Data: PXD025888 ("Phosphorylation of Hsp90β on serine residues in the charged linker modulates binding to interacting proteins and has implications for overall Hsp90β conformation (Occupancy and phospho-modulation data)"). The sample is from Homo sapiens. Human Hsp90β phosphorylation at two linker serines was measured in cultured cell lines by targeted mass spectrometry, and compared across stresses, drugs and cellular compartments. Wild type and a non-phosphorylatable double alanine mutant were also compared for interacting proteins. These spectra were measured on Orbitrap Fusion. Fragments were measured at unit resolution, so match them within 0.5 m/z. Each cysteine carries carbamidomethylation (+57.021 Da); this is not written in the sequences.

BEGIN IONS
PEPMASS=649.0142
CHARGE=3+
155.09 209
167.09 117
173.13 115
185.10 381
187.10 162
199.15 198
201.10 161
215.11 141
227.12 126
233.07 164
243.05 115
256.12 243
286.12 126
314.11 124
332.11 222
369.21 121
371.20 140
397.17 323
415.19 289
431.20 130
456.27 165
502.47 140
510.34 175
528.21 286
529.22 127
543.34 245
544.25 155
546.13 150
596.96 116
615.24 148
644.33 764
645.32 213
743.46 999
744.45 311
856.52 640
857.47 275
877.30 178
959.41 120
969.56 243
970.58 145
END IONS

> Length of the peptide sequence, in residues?
Number of residues: 18.

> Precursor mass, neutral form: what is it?
1944.021 Da, which is the difference m/z − 1.00728 multiplied by 3.

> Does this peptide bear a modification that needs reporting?
Yes, it carries a heavy SILAC label on K18.

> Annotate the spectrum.
155.09	y1
256.12	y2
369.21	y3
185.10	y3++
456.27	y4
543.34	y5
644.33	y6
743.46	y7
856.52	y8
969.56	y9
332.11	b3
546.13	b5
877.30	b8
243.05	b2-H2O
314.11	b3-H2O
415.19	b4-H2O
528.21	b5-H2O
615.24	b6-H2O
233.07	a2
529.22	b5-H2O M+1
645.32	y6 M+1
744.45	y7 M+1
857.47	y8 M+1
970.58	y9 M+1

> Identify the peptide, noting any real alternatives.
EMATISEDVIIVTSSLTK(+8)
Chance of being right: 0.99
Other possibilities: none close

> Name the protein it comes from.
Coatomer subunit gamma-2 (COPG2, Q9UBF2), residues 94 to 111.